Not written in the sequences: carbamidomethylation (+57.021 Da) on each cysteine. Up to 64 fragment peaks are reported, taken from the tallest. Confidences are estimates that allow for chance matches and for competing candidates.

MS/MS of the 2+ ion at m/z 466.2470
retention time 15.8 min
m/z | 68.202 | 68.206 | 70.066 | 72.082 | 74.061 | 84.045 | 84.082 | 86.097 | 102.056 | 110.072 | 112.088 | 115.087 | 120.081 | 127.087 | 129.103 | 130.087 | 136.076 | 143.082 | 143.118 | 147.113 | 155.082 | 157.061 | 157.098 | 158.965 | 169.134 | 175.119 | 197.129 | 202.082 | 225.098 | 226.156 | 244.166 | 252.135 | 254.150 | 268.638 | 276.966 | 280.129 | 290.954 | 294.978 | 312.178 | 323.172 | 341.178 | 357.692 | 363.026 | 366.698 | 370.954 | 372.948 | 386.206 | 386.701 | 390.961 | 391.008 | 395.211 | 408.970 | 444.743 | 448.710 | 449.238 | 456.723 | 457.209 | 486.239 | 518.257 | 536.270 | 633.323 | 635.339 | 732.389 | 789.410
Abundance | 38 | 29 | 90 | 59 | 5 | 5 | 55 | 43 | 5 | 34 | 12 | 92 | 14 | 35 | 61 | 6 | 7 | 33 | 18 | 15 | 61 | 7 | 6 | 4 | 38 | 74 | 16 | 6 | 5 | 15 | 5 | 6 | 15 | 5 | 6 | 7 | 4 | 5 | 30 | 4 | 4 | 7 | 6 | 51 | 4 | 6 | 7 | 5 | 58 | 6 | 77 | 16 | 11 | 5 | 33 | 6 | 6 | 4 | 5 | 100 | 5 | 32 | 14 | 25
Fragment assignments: 70.07 = imm P; 72.08 = imm V; 110.07 = imm H; 112.09 = imm R-17; 115.09 = a1; 127.09 = int(GP-28); 143.08 = b1; 155.08 = int(GP); 169.13 = int(PV-28); 175.12 = y1; 197.13 = int(PV); 225.10 = int(SH); 254.15 = int(GPV); 268.64 = y4^2; 312.18 = y2; 357.69 = y6-18^2; 366.70 = y6^2; 386.21 = y7-18^2; 386.70 = y7-17^2; 395.21 = y7^2; 449.24 = y3; 518.26 = y4-18; 536.27 = y4; 635.34 = y5; 732.39 = y6; 789.41 = y7
Matches:
1) (+43.01)-VGPVSHHR [very strong]
PTMs: carbamylation on the N-terminus | Theoretical neutral mass: 930.4784 Da | Protein match: Dolichyl-diphosphooligosaccharide--protein glycosyltransferase 48 kDa subunit (DDOST, P39656) | Organism: Homo sapiens | Neutral mass: 930.479 Da | Stretches of unproven order: none

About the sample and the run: Organism: Homo sapiens. Enzyme used for proteolysis: trypsin. How were the ions fragmented? By HCD.